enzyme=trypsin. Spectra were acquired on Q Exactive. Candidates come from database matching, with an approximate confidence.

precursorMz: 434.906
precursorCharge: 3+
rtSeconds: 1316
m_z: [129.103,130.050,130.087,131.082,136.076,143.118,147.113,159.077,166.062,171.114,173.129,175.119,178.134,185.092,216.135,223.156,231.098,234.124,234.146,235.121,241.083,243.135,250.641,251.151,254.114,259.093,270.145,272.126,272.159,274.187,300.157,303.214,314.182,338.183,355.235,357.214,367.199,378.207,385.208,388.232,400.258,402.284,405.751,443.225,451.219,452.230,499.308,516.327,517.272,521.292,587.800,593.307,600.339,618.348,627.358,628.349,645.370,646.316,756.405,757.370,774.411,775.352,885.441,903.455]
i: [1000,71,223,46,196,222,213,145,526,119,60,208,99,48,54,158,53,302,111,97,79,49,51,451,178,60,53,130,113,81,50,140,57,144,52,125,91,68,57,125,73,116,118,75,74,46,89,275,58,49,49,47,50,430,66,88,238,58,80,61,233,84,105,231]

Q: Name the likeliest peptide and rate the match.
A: KTGLEEENVRK (near certain)

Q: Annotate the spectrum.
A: 129.103 y1-18 | 130.087 y1-17 | 147.113 y1 | 270.145 b3-17 | 272.159 internal TGL | 300.157 internal GLE | 303.214 y2 | 314.182 y5-18^2+ | 400.258 b4 | 402.284 y3 | 443.225 y7-18^2+ | 451.219 b8^2+ | 452.230 y7^2+ | 516.327 y4 | 587.800 y10^2+ | 627.358 y5-18 | 628.349 y5-17 | 645.370 y5 | 756.405 y6-18 | 774.411 y6 | 885.441 y7-18 | 903.455 y7

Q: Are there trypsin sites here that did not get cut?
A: The sequence shows 2: after K1 and R10.